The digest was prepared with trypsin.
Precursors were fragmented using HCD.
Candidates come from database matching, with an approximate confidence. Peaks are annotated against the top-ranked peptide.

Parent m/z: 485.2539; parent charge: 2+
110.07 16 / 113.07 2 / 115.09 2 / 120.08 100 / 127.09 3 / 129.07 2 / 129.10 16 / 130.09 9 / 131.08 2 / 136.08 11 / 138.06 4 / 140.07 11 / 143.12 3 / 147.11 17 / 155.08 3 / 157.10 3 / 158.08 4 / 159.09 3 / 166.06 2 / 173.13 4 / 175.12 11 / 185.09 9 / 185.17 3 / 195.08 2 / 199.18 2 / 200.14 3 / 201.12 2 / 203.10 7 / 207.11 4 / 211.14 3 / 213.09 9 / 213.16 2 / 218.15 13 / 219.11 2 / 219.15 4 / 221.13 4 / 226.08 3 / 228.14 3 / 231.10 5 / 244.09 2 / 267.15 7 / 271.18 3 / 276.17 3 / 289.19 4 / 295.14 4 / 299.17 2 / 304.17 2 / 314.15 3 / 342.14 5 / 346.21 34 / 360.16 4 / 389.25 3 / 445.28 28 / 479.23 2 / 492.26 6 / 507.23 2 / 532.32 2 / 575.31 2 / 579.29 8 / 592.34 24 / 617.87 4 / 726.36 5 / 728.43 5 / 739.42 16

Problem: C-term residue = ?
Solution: The residue is lysine (K).

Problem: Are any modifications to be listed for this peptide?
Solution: No modifications to list.

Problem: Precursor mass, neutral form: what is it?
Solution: That works out to 968.493 Da: (m/z − 1.00728) × 2.

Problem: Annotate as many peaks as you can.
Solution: 147.11 (y1+), 218.15 (y2+), 289.19 (y3+), 346.21 (y4+), 445.28 (y5+), 592.34 (y6+), 739.42 (y7+), 231.10 (b2+), 129.10 (y1-H2O+), 130.09 (y1-NH3+), 200.14 (y2-H2O+), 201.12 (y2-NH3+), 271.18 (y3-H2O+), 575.31 (y6-NH3+), 213.09 (b2-H2O+), 360.16 (b3-H2O+), 507.23 (b4-H2O+), 203.10 (a2+), 129.07 (int GA), 157.10 (int VG), 228.14 (int VGA), 267.15 (int FF-CO), 295.14 (int FF), 299.17 (int VGAA), 304.17 (int FVG), 120.08 (immonium F)

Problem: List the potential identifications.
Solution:
* ETFFVGAAK | near certain

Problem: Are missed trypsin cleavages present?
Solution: Zero.

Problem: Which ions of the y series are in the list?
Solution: y1, y2, y3, y4, y5, y6 and y7.

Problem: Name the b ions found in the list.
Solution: b2.